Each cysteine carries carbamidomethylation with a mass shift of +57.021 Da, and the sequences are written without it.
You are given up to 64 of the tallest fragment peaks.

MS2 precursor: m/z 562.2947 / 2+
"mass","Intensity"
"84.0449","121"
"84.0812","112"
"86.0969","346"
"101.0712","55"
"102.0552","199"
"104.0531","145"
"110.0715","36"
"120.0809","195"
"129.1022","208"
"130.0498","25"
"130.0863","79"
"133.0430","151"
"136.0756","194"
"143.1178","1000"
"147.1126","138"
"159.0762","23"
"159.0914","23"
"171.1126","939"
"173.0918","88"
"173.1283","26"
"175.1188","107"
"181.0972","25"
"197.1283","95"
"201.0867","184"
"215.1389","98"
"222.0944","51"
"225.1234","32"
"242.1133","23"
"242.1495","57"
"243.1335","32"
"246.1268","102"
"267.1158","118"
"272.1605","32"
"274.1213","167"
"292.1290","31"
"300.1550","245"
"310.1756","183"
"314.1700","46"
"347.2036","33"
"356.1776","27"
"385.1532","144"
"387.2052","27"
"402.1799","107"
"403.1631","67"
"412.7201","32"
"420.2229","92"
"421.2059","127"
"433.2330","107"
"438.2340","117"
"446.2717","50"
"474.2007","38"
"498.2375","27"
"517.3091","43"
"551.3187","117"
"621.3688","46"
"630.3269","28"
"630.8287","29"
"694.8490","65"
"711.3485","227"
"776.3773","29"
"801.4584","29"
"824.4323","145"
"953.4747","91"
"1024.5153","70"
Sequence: VAELCIQYK
Est. probability: 99%
Lower-ranked matches: none close
Chemical formula: C50H82N12O15S; Calculated mass: 1122.5743 Da; Precursor error: +0.5 ppm; Bonds covered: 8 of 8; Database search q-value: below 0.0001; Observed mass: 1122.575 Da
Explained peaks: 84.04 (imm E-H2O) | 84.08 (imm K-NH3) | 86.10 (imm L/I) | 101.07 (imm Q) | 102.06 (imm E) | 129.10 (y1-H2O) | 130.09 (y1-NH3) | 133.04 (imm C(cam)) | 136.08 (imm Y) | 143.12 (a2) | 147.11 (y1) | 171.11 (b2) | 173.09 (internal AE-CO) | 201.09 (internal AE) | 215.14 (internal EL-CO) | 225.12 (internal EL-H2O) | 242.15 (internal IQ) | 243.13 (internal EL) | 246.13 (internal LC-CO) | 272.16 (a3) | 274.12 (internal LC) | 292.13 (internal QY) | 300.16 (b3) | 310.18 (y2) | 314.17 (internal AEL) | 356.18 (y5++) | 385.15 (internal ELC-H2O) | 387.21 (internal LCI) | 402.18 (internal CIQ) | 403.16 (internal ELC) | 412.72 (y6++) | 420.22 (y3-H2O) | 421.21 (y3-NH3) | 438.23 (y3) | 474.20 (internal AELC) | 551.32 (y4) | 711.35 (y5) | 824.43 (y6) | 953.47 (y7) | 1024.52 (y8)

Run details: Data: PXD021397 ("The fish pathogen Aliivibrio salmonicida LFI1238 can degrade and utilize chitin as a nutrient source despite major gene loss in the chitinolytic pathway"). Sample from Aliivibrio salmonicida LFI1238. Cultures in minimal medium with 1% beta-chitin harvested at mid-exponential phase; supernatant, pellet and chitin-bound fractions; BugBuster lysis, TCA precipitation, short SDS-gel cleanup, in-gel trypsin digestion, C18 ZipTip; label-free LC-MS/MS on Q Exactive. Experimental condition: strain: LFI1238; medium: minimal medium with 1% beta-chitin as sole carbon source; time: mid-exponential phase. The enzyme used for digestion was trypsin. Acquisition details: instrument Q Exactive, fragmentation HCD.